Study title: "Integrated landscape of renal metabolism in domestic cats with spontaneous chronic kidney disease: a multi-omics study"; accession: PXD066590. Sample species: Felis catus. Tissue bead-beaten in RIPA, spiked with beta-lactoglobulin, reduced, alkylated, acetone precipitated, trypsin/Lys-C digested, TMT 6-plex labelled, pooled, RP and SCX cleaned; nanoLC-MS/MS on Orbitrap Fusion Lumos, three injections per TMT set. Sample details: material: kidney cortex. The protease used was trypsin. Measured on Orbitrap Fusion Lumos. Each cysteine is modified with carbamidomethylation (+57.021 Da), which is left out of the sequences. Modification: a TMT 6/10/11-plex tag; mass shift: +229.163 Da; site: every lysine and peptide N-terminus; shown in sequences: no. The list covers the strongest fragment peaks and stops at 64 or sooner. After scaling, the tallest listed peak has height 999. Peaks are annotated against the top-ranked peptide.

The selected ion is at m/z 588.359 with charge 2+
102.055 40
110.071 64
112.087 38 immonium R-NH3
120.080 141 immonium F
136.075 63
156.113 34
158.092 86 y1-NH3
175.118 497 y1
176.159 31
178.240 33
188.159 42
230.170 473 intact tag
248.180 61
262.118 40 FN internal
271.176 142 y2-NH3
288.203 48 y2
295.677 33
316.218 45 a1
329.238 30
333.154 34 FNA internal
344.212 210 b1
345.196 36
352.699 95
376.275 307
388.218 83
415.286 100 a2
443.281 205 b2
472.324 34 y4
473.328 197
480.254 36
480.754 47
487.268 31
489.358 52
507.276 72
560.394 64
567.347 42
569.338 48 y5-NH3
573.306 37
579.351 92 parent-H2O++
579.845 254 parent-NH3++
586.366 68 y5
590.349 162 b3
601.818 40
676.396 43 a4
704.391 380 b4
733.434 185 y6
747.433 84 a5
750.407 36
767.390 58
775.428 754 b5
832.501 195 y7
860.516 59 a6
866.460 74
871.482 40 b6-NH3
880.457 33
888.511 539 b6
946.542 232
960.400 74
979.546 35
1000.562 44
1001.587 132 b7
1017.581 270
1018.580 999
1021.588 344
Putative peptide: NVFNALIR
P(correct): 99%
Elemental formula: C51[13C]4H91N14[15N]O13
Cleavages seen: 7 of 7
Observed mass: 1174.703 Da